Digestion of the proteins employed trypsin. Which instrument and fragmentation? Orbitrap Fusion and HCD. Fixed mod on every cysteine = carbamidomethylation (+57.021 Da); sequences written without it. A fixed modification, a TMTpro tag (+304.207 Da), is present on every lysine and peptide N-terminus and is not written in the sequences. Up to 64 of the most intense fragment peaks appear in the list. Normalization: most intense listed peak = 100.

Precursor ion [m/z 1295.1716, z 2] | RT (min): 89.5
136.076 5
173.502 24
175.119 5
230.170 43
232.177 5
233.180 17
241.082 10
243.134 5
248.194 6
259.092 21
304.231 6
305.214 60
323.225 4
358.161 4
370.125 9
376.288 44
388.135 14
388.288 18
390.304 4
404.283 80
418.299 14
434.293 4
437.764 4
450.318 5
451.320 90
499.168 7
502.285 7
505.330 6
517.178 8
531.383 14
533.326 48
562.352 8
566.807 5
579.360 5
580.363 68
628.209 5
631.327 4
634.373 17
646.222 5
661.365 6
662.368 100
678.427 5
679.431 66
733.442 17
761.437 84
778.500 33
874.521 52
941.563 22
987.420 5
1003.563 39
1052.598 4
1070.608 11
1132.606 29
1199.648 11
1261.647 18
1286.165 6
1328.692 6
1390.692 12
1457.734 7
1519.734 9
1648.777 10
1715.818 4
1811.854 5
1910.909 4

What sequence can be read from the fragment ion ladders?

Given a precursor m/z of 1295.1716 and a charge of 2+, the neutral mass equals 2588.329 Da.

Series: y; read from: C-terminus; start: water plus a proton (19.018):
y1 451.320: +432.302 = K(+304.21)
y2 580.363: +129.043 = E
y3 679.431: +99.068 = V
y4 778.500: +99.069 = V
y5 941.563: +163.063 = Y
y6 1070.608: +129.045 = E
y7 1199.648: +129.040 = E
y8 1328.692: +129.044 = E
y9 1457.734: +129.042 = E
y11 1715.818: +258.084 = possibly E + E
What is left from the last y ion to MH+: 873.52 = a stretch of undetermined residues

Start at 1.007 (a proton) and follow the b series from the N-terminus:
b1 404.283: +403.276 = V with the terminal +304.21
b2 533.326: +129.043 = E
b3 662.368: +129.042 = E
b4 761.437: +99.069 = V
b5 874.521: +113.084 = L/I
b6 1003.563: +129.042 = E
b7 1132.606: +129.043 = E
b8 1261.647: +129.041 = E
b9 1390.692: +129.045 = E
b10 1519.734: +129.042 = E
b11 1648.777: +129.043 = E
b12 1811.854: +163.077 = Y
b13 1910.909: +99.055 = V
From: last b ion; to: whole peptide (MH+ - H2O); difference: 660.42 = a stretch of undetermined residues

Answer: the peptide is VEEVLEEEEEEYVVEK, with calculated mass 2588.324 Da. The mass differences alone cannot distinguish L from I.

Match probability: 0.99
Matched peaks: 136.076: imm. Y, 241.082: int. EE-H2O, 243.134: int. LE, 259.092: int. EE, 305.214: intact tag, 358.161: int. EEV, 370.125: int. EEE-H2O, 376.288: a1, 388.135: int. EEE, 404.283: b1, 434.293: y1-NH3, 451.320: y1, 505.330: a2, 517.178: int. EEEE, 533.326: b2, 562.352: y2-H2O, 580.363: y2, 634.373: a3, 662.368: b3, 679.431: y3, 733.442: a4, 761.437: b4, 778.500: y4, 874.521: b5, 941.563: y5, 1003.563: b6, 1052.598: y6-H2O, 1070.608: y6, 1132.606: b7, 1199.648: y7, 1261.647: b8, 1286.165: precursor-H2O++, 1328.692: y8, 1390.692: b9, 1457.734: y9, 1519.734: b10, 1648.777: b11, 1715.818: y11, 1811.854: b12, 1910.909: b13